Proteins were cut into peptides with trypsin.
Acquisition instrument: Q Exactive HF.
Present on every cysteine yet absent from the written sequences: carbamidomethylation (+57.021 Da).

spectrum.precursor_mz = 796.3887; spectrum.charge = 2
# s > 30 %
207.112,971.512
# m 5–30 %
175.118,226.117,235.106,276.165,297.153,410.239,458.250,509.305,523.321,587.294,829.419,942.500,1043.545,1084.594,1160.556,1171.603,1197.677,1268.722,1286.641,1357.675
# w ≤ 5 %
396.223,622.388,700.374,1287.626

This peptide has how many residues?
The peptide has 14 residues.

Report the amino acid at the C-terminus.
Arginine, symbol R.

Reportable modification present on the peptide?
No.

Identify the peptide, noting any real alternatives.
SFADGATIEIEPWR
Chance of being right: 99%
Lower-ranked matches: none close

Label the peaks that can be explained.
ion	m/z
y1	175.118
a2	207.112
b2	235.106
y3	458.250
y4	587.294
y5	700.374
y6	829.419
y7	942.500
y8	1043.545
y10	1171.603
y11	1286.641
y12	1357.675
Further peaks fit a co-eluting peptide: VPQALLPVAIEADTR/2 at m/z 796.96, with y2 276.165, b4 396.223, b5 509.305, b6 622.388, y9 971.512, y10 1084.594, y11 1197.677, y12 1268.722